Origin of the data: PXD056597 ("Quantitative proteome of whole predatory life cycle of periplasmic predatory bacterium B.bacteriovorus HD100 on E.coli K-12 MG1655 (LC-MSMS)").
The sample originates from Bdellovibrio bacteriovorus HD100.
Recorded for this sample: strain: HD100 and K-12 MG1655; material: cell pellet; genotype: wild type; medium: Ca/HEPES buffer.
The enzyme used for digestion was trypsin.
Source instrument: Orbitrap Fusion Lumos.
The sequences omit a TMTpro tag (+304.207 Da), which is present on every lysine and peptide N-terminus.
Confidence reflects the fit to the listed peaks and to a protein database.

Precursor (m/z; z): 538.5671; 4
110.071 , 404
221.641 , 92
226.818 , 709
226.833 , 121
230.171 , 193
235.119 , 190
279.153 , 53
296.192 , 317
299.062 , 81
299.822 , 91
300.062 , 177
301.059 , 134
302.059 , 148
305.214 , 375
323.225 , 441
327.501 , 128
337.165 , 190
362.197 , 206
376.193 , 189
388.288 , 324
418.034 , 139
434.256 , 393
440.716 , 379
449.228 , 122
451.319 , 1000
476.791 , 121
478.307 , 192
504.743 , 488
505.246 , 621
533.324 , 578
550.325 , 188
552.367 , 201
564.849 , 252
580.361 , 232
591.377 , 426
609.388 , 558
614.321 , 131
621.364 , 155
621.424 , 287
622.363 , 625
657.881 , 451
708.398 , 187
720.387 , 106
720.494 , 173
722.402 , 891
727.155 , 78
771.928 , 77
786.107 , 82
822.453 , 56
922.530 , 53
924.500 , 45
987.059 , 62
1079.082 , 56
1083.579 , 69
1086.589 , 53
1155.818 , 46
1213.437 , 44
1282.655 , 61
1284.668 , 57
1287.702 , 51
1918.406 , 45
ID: EVYKDAEVGTK
Confidence in the match: 99%
Modifications: only the fixed ones
Calculated monoisotopic mass: 2150.2405 Da
Matched intensity: 43%
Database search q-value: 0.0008
From protein: Late embryogenesis abundant protein (Bd1615, Q6MML2)
Protein positions: 41-51
Taxon: Bdellovibrio bacteriovorus
Precursor neutral mass: 2150.239 Da
Order not fixed by the main ion series: Y3-K4
Annotation:
110.071 , 404 "none"
221.641 , 92 "none"
226.818 , 709 "none"
226.833 , 121 "none"
230.171 , 193 "none"
235.119 , 190 "none"
279.153 , 53 "none"
296.192 , 317 "y3-H2O++"
299.062 , 81 "none"
299.822 , 91 "none"
300.062 , 177 "none"
301.059 , 134 "none"
302.059 , 148 "none"
305.214 , 375 "cleaved tag"
323.225 , 441 "none"
327.501 , 128 "none"
337.165 , 190 "none"
362.197 , 206 "none"
376.193 , 189 "none"
388.288 , 324 "none"
418.034 , 139 "none"
434.256 , 393 "b1"
440.716 , 379 "none"
449.228 , 122 "none"
451.319 , 1000 "y1"
476.791 , 121 "none"
478.307 , 192 "none"
504.743 , 488 "none"
505.246 , 621 "none"
533.324 , 578 "b2"
550.325 , 188 "none"
552.367 , 201 "y2"
564.849 , 252 "b4++"
580.361 , 232 "none"
591.377 , 426 "y3-H2O"
609.388 , 558 "y3"
614.321 , 131 "none"
621.364 , 155 "none"
621.424 , 287 "none"
622.363 , 625 "b5++"
657.881 , 451 "b6++"
708.398 , 187 "none"
720.387 , 106 "none"
720.494 , 173 "none"
722.402 , 891 "b7++"
727.155 , 78 "none"
771.928 , 77 "b8++"
786.107 , 82 "none"
822.453 , 56 "none"
922.530 , 53 "none"
924.500 , 45 "none"
987.059 , 62 "none"
1079.082 , 56 "none"
1083.579 , 69 "none"
1086.589 , 53 "none"
1155.818 , 46 "none"
1213.437 , 44 "none"
1282.655 , 61 "none"
1284.668 , 57 "none"
1287.702 , 51 "none"
1918.406 , 45 "none"